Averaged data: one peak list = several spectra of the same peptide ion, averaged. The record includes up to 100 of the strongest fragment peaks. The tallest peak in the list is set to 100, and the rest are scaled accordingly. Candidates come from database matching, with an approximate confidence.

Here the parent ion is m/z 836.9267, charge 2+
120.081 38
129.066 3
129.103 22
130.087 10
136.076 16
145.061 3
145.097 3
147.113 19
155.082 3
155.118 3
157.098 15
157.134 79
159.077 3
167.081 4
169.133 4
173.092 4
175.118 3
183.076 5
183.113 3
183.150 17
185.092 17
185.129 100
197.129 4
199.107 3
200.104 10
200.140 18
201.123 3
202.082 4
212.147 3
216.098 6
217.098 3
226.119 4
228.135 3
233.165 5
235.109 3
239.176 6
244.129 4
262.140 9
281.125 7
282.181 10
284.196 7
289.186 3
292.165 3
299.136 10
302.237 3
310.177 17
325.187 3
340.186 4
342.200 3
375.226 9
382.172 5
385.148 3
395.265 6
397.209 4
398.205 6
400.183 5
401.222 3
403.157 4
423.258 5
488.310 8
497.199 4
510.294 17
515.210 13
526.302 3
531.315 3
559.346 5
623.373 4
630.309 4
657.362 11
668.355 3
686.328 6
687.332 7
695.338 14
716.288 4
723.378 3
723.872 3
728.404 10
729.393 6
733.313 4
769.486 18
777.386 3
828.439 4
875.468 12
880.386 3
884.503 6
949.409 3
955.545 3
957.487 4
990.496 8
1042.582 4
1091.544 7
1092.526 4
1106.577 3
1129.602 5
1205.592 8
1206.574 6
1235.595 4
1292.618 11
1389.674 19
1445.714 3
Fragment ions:
y1-H2O: 129.103
y1-NH3: 130.087
y1: 147.113
a2: 200.140
y2-NH3: 201.123
b2: 228.135
y3: 289.186
b3: 325.187
y5: 531.315
b6: 668.355
y13++: 723.378
y13++ isotope: 723.872
y7: 777.386
precursor-NH3++: 828.439
y10: 1106.577
y11: 1235.595
y13: 1445.714
Possible sequences:
- NLPIETN(deam)IMDLEAAK [probable]
Mods: deamidation on N7; Formula: C72H121N17O26S; Monoisotopic mass: 1671.8389 Da; Share of listed intensity explained: 13%; Protein: Alanine--tRNA ligase (alaS, P00957)

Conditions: Sample source (organism): Escherichia coli. Note that fragmentation was by HCD.